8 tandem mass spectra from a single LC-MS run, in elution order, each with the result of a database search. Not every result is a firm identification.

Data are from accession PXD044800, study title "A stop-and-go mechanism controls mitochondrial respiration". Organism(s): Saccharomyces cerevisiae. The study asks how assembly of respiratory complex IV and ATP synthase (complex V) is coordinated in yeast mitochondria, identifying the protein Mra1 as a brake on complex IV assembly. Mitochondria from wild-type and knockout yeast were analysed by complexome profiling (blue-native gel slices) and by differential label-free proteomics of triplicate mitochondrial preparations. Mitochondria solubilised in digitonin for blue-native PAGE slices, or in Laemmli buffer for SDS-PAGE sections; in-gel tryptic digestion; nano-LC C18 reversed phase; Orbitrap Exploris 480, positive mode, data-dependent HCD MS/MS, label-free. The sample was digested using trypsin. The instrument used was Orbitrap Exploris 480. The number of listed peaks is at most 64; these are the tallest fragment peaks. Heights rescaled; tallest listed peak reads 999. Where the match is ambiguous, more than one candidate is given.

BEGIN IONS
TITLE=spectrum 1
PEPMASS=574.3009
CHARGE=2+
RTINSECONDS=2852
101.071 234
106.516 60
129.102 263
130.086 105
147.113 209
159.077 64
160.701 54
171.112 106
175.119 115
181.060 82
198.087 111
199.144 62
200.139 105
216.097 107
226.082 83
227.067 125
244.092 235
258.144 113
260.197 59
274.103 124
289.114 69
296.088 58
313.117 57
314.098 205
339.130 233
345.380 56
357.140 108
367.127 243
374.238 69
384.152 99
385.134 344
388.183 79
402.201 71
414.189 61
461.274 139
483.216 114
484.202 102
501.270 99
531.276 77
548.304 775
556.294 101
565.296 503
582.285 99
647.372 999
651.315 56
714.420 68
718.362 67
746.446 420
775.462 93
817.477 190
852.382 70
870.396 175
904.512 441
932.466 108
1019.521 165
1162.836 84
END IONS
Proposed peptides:
1) QDSAVVSSNIK 99%
Modified residues: none; Specificity: one end was not made by the enzyme; Order not shown by the fragments: none
Matched peaks:
101.071 → a1
129.102 → y1-H2O
130.086 → y1-NH3
147.113 → y1
159.077 → internal SA
171.112 → internal AV
199.144 → internal VV
216.097 → a2
226.082 → b2-H2O
227.067 → b2-NH3
244.092 → b2
258.144 → internal SAV
260.197 → y2
274.103 → internal DSA
289.114 → internal SSN
313.117 → b3-H2O
314.098 → b3-NH3
374.238 → y3
384.152 → b4-H2O
385.134 → b4-NH3
388.183 → internal VSSN
402.201 → internal SSNI
461.274 → y4
483.216 → b5-H2O
484.202 → b5-NH3
501.270 → y10-H2O++
531.276 → y5-NH3
548.304 → y5
565.296 → p-H2O++
582.285 → b6-H2O
647.372 → y6
746.446 → y7
817.477 → y8
870.396 → b9-H2O
904.512 → y9
1019.521 → y10

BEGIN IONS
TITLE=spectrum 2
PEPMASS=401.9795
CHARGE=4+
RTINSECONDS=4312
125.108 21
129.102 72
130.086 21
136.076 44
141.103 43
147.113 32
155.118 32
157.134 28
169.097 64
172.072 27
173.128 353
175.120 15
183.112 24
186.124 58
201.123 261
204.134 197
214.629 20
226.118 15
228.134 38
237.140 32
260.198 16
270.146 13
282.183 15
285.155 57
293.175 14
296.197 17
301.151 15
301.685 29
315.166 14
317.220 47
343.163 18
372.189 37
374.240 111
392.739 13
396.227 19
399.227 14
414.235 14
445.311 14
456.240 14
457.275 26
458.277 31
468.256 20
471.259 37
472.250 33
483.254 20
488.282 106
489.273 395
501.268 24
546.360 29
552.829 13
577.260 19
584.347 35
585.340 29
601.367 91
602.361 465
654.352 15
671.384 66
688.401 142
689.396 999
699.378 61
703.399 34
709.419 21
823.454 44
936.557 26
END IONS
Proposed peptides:
1) GKDLSPAINYTK[Carbamidomethyl]LK 35%
2) something unlisted 65%
Matched peaks:
129.102 → y1-H2O
130.086 → y1-NH3
136.076 → imm(Y)
147.113 → y1
169.097 → b2-NH3
186.124 → b2
260.198 → y2
301.151 → b3
396.227 → b4-H2O
414.235 → b4
445.311 → y3
483.254 → b5-H2O
501.268 → b5
546.360 → y4
552.829 → y9++
709.419 → y5
823.454 → y6
936.557 → y7

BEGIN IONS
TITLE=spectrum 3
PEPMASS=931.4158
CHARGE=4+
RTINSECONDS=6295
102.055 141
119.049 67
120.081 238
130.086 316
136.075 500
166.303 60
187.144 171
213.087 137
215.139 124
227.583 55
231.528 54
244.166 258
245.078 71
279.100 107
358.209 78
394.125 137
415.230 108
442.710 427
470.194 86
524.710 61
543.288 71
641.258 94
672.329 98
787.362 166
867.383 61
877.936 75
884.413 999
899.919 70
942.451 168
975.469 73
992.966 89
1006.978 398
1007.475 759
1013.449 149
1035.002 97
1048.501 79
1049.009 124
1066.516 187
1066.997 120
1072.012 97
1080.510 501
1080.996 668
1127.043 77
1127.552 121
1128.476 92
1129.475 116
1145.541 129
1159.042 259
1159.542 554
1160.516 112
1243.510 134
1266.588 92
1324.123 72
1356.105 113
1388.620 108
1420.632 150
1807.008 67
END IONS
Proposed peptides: not identified

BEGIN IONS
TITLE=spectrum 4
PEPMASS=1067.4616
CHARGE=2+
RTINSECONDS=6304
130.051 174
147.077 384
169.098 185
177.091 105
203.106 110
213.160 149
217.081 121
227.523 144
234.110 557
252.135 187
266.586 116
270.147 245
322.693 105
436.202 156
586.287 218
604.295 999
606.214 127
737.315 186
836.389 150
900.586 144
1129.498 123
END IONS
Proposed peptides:
1) VLFDDM[Oxidation]VEYEDGTPATTSQ 90%
Modified residues: oxidation on M6; Specificity: one end was not made by the enzyme; Order not shown by the fragments: V1-L2, F3-M6, E8-T13, P14-A15
Matched peaks:
130.051 → y1-NH3
147.077 → y1
169.098 → internal PA
213.160 → b2
217.081 → y2-NH3
234.110 → y2
252.135 → internal TPA-H2O
270.147 → internal TPA
436.202 → y4
586.287 → y6-H2O
604.295 → y6
737.315 → b6
836.389 → b7

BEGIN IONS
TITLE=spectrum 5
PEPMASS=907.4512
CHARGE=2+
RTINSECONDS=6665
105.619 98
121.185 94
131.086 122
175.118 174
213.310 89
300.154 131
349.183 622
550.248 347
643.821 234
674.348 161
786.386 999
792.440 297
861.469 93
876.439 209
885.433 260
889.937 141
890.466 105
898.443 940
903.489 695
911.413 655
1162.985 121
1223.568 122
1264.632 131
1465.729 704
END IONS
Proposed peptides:
1) LEGIDVFDTKPLDSSR and a sodium ion in place of a proton (+21.982 Da), position not fixed by the fragments 40%
2) something unlisted 60%
Matched peaks:
175.118 → y1
300.154 → b3
349.183 → y3
550.248 → b5
674.348 → y6
786.386 → y14++
898.443 → p-H2O++
903.489 → y8
911.413 → b8
1465.729 → b13

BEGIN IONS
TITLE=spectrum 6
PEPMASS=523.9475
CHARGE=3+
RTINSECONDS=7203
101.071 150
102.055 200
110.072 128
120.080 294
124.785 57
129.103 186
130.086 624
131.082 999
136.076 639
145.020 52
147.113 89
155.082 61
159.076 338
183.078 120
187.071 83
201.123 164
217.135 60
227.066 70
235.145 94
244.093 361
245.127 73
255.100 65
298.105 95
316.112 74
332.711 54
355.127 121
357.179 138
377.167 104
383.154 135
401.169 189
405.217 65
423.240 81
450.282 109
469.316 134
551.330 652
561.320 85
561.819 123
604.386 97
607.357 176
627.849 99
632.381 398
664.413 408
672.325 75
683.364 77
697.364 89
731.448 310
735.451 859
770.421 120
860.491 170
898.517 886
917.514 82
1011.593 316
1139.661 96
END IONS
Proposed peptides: no peptide assigned

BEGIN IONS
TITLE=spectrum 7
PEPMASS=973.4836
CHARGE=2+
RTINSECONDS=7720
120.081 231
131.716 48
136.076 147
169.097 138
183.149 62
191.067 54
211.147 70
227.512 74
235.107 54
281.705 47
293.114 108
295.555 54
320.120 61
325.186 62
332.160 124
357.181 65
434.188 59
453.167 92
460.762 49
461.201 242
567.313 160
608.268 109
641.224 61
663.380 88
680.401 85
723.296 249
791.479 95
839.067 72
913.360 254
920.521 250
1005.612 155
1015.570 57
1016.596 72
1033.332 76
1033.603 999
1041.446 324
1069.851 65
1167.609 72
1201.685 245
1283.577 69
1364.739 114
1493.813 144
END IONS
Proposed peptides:
1) KGPAPLNLEIPAYEFDGD 90%
Modified residues: none; Specificity: one end was not made by the enzyme; Order not shown by the fragments: K1-L8, P11-A12, F15-D16, G17-D18
Matched peaks:
120.081 → imm(F)
136.076 → imm(Y)
169.097 → b2-NH3
191.067 → y2
235.107 → internal AY
293.114 → internal YE
325.186 → internal PLN
332.160 → internal PAY
453.167 → y4
460.762 → b9++
461.201 → internal PAYE
567.313 → internal PLNLE
608.268 → internal PAYEF
680.401 → internal PLNLEI
723.296 → internal PAYEFD
791.479 → b8
913.360 → y8
920.521 → b9
1005.612 → a10
1016.596 → b10-NH3
1033.603 → b10
1201.685 → b12
1364.739 → b13
1493.813 → b14

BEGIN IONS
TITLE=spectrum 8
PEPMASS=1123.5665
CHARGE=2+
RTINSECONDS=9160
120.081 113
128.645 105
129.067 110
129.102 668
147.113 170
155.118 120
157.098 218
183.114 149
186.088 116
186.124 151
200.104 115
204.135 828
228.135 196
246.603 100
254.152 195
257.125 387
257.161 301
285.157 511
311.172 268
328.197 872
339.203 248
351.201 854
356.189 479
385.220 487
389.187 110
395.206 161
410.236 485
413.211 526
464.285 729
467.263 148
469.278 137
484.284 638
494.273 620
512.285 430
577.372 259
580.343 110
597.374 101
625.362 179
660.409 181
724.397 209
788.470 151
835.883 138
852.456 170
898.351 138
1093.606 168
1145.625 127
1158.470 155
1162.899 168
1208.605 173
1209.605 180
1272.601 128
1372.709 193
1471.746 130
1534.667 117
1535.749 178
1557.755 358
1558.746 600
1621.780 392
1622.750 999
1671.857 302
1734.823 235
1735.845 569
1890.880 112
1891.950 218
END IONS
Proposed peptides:
1) SVAGAGVISMYDQ[Deamidated]LQM[Oxidation]ILFGK as its M+1 isotope 75%
2) SVAGAGVISMYDQLQM[Oxidation]ILFGK as its M+2 isotope 10%
3) SVAGAGVISMYDQLQ[Deamidated]M[Oxidation]ILFGK as its M+1 isotope 5%
A deamidated peptide is hard to tell from a heavier isotope of the unmodified one.
Matched peaks (top candidate):
120.081 → imm(F)
129.102 → y1-H2O
147.113 → y1
186.124 → y2-H2O
204.135 → y2
351.201 → y3
464.285 → y4
577.372 → y5
660.409 → y6-CH4SO
724.397 → y6
788.470 → y7-CH4SO
852.456 → y7
1209.605 → y10
1372.709 → y11